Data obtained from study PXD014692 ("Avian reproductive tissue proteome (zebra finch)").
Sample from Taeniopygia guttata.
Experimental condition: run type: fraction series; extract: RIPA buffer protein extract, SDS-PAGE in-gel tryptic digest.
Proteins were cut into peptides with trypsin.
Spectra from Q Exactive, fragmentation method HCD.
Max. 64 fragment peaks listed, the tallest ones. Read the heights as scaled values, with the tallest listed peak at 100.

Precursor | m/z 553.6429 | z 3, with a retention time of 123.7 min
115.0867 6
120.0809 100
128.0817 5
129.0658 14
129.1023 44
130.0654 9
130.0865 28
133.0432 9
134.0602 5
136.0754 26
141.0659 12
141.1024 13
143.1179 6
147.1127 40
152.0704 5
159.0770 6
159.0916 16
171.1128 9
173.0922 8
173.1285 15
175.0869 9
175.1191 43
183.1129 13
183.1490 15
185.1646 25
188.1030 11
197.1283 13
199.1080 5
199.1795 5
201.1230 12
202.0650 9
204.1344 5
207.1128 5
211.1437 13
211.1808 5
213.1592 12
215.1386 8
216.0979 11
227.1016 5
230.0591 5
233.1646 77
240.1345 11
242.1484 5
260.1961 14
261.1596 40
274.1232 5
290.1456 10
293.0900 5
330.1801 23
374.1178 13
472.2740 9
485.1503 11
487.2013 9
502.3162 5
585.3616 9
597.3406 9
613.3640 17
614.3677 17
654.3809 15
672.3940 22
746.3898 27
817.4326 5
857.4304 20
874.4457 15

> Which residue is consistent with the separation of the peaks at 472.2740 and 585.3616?
The spacing of 113.0876 matches leucine or isoleucine (L/I), whose residue mass is 113.0841.

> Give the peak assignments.
mz,ion
147.11,y1+ +K
260.20,y2+ +L
502.32,y4+ +EL
746.39,y6+ +DE
874.45,y7+ +Q
472.27,b4+
585.36,b5+ +L
672.39,b6+ +S
129.10,y1-H2O+
130.09,y1-NH3+
613.36,y5-H2O+
857.43,y7-NH3+
654.38,b6-H2O+
374.12,int DEE
487.20,int DEEL

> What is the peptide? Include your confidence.
KLTELSLQDEELLK [almost certain, 99%]

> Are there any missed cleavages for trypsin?
Count: 1. Location: after K1.

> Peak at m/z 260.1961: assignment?
The ion at m/z 260.1961 is y2+, corresponding to the last 2 residues (LK), charge 1+.

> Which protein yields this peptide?
Mitochondrial import inner membrane translocase subunit (TIMM10, A0A674G9W8), residues 68 to 81.

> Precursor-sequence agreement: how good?
Theory gives m/z 553.6452; the error is then -4.2 ppm.